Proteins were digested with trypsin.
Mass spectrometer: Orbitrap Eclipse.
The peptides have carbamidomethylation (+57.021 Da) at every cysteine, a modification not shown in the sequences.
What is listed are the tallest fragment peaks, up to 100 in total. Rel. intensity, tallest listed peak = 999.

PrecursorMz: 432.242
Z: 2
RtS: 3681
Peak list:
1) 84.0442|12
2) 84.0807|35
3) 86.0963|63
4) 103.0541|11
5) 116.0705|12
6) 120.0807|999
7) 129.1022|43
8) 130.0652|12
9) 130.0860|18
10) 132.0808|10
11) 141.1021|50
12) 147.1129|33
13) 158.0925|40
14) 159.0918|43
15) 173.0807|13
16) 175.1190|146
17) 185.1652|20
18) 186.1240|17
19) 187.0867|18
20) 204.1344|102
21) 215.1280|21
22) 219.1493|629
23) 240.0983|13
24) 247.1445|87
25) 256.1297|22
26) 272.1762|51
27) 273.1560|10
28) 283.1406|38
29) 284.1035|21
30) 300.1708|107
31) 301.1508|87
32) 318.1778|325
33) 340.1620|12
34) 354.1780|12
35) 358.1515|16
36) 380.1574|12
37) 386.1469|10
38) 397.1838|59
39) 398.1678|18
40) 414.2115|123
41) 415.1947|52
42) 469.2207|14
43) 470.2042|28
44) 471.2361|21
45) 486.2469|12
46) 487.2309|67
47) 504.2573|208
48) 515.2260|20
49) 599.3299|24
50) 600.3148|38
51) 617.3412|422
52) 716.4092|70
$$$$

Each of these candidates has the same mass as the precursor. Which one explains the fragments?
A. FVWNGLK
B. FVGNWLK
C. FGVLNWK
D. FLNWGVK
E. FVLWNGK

Which one? E, FVLWNGK.

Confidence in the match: almost certain, 99%
Peak labels:
147.1129 → y1
204.1344 → y2
318.1778 → y3
504.2573 → y4
617.3412 → y5
716.4092 → y6
247.1445 → b2
129.1022 → y1-H2O
130.0860 → y1-NH3
186.1240 → y2-H2O
301.1508 → y3-NH3
486.2469 → y4-H2O
487.2309 → y4-NH3
600.3148 → y5-NH3
219.1493 → a2
272.1762 → int. LW-CO
300.1708 → int. LW
358.1515 → int. WNG
414.2115 → int. LWN
471.2361 → int. LWNG
84.0807 → immonium K-NH3
86.0963 → immonium L/I
120.0807 → immonium F
159.0918 → immonium W